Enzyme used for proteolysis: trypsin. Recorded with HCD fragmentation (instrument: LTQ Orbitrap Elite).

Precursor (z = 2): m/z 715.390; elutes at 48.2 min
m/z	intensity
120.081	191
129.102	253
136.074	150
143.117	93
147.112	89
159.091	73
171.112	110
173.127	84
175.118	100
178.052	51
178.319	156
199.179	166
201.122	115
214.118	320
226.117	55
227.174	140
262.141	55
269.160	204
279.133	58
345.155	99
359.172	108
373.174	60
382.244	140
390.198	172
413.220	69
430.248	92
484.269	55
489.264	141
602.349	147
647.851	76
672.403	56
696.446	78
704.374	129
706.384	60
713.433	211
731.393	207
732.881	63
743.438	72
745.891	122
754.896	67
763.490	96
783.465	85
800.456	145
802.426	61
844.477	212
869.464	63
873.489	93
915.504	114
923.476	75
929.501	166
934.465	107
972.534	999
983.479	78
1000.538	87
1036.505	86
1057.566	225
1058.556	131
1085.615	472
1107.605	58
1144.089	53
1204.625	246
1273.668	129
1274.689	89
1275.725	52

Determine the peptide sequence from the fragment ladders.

The precursor sits at m/z 715.390 with charge 2+, so the neutral mass is 1428.765 Da.

y ions: C-terminus first, starting mass water plus a proton (19.018):
y1 147.112: +128.094 = K
y2 262.141: +115.029 = D
y3 390.198: +128.057 = Q
y4 489.264: +99.066 = V
y5 602.349: +113.085 = L/I
y6 731.393: +129.044 = E
y7 844.477: +113.084 = L/I
y8 915.504: +71.027 = A
y9 972.534: +57.030 = G
y10 1085.615: +113.081 = L/I
y12 1273.668: +188.053 = possibly G + M (order not shown)
From the last y ion to the intact peptide (MH+): 156.10 = possibly R, or G + V (order not shown)

Start at 1.007 (a proton) and follow the b series from the N-terminus:
b 214.118: +213.111 = possibly G + R, or N + V (order not shown)
b 345.155: +131.037 = M

b 214.118 plus y 1273.668 differs from the neutral mass plus two protons by 57.01 = G

What the steps support is [gap 156.10]GMLGALELVQDK; they leave the rest open. L stands for leucine or isoleucine, which have the same mass.

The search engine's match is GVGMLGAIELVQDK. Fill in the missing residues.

- GV: calculated 156.090, observed 156.10
Peptide mass: 1428.765 Da (calculated).

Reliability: confident
Ion assignments:
147.112,y1
262.141,y2
390.198,y3
489.264,y4
602.349,y5
731.393,y6
844.477,y7
915.504,y8
972.534,y9
1085.615,y10
1273.668,y12
214.118,b3
345.155,b4
373.174,y3-NH3
129.102,a2
706.384,parent-H2O++
143.117,internal LG-CO
171.112,internal LG
359.172,internal GMLG